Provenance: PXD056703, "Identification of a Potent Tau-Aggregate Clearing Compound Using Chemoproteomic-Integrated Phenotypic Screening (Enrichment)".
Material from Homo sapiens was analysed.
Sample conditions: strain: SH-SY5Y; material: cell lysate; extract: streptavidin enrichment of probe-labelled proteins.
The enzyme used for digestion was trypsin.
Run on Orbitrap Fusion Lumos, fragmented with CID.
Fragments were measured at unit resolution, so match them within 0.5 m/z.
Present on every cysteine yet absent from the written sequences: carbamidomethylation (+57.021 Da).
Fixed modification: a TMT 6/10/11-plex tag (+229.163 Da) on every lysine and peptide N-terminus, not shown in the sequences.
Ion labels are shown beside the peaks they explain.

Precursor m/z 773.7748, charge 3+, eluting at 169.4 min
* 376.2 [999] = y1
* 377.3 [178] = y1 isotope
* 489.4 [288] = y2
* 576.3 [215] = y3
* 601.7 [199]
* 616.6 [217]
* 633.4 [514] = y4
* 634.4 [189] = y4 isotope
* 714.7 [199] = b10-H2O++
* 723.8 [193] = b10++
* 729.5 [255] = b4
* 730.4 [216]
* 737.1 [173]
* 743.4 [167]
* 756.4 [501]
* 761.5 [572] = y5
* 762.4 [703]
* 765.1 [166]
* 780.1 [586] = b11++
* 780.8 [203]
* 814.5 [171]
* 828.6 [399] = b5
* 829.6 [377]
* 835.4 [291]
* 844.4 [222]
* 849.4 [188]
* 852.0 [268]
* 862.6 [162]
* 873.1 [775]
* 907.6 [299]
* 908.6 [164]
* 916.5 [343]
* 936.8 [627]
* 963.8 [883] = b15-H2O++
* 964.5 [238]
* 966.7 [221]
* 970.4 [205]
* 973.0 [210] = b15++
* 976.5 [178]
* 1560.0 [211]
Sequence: VTWLVSWTENIQGSIK (prob. 0.99)
Formula: C102[13C]8H173N23[15N]2O29 | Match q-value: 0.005 | Source protein: DNA topoisomerase 1 (TOP1, P11387) | Order not shown by the fragments: V1-L4, S6-N10